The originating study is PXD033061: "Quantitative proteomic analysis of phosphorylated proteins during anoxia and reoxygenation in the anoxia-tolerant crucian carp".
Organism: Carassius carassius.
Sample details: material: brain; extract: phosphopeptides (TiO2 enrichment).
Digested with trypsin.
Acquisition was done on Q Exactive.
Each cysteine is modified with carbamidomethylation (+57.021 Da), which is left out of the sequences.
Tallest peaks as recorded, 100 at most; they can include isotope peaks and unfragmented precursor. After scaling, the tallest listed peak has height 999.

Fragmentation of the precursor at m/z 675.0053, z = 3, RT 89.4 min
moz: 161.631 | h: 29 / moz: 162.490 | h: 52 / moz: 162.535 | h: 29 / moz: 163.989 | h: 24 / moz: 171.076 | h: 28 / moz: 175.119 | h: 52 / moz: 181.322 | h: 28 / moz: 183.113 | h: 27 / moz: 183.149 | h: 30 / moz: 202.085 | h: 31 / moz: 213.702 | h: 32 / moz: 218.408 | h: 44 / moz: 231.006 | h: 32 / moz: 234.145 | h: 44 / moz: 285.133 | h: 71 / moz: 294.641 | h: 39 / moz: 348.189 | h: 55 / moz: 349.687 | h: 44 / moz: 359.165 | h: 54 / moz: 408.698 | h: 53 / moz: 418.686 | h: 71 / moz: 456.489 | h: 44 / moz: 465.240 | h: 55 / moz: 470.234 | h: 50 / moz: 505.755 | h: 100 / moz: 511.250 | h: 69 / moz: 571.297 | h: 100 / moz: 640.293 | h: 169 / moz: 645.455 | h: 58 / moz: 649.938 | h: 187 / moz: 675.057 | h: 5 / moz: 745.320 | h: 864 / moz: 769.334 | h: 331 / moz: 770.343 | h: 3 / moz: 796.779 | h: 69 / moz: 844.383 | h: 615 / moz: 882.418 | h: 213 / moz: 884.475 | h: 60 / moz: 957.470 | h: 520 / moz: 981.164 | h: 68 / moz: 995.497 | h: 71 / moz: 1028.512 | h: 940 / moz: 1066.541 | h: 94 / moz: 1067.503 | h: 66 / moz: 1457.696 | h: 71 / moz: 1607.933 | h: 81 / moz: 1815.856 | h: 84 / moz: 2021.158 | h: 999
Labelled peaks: y2 = 234.145 | b2 = 285.133 | y3 = 348.189 | b8-H2O++ = 470.234 | b9-H2O++ = 505.755 | y4 = 511.250 | b10++ = 571.297 | y5 = 640.293 | b6 = 745.320 | y6 = 769.334 | y6 M+1 = 770.343 | b7 = 844.383 | y7 = 882.418 | b8 = 957.470 | y8 = 995.497 | b9 = 1028.512 | y9 = 1066.541
Rank 1: HFGHHEVLALLEEYNSK - 99%
PTMs: none | Elemental formula: C92H135N25O27 | Mass error: -0.9 ppm | Share of listed intensity explained: 63% | Bond coverage: 11 of 16 | Protein match: glutaminase (LOC113108354, A0A6P6Q184) | Residues: 596-612 | Precursor neutral mass: 2021.994 Da